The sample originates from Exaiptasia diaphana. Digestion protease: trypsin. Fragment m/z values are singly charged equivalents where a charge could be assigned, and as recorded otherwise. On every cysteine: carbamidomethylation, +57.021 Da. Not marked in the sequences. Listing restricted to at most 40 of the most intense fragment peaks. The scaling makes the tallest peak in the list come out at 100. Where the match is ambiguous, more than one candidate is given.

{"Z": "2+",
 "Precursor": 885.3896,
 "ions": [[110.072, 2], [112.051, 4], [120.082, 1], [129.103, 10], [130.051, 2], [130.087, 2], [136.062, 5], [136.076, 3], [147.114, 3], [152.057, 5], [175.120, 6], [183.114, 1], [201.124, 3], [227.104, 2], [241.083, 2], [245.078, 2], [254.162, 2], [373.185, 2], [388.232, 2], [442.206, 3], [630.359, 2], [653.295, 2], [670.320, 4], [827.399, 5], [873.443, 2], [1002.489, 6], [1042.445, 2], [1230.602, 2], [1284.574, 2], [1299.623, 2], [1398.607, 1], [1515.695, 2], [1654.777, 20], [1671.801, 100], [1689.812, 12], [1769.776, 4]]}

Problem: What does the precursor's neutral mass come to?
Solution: 1768.765 Da, obtained as 2 × (m/z − 1.00728).

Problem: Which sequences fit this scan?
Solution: RSES(+79.97)LDENELENVR 0.98

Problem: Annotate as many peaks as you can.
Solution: 175.120: y1, 1002.489: y8, 670.320: b6-H3PO4, 1769.776: precursor, 442.206: b4-H3PO4, 1042.445: b9-H3PO4, 630.359: y5, 1299.623: y11-H3PO4, 873.443: y7, 388.232: y3, 373.185: b3, 1515.695: y13-H3PO4, 1284.574: b11-H3PO4, 1230.602: y10, 1398.607: b12-H3PO4

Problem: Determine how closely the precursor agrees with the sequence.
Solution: The m/z should be 885.3887 in theory, so the error is +1.0 ppm.

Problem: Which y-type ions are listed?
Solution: y1, y3, y5, y7, y8 and y10.

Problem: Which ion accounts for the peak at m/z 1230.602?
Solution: At m/z 1230.602 the ion is y10, which denotes the last 10 residues (LDENELENVR), charge 1+.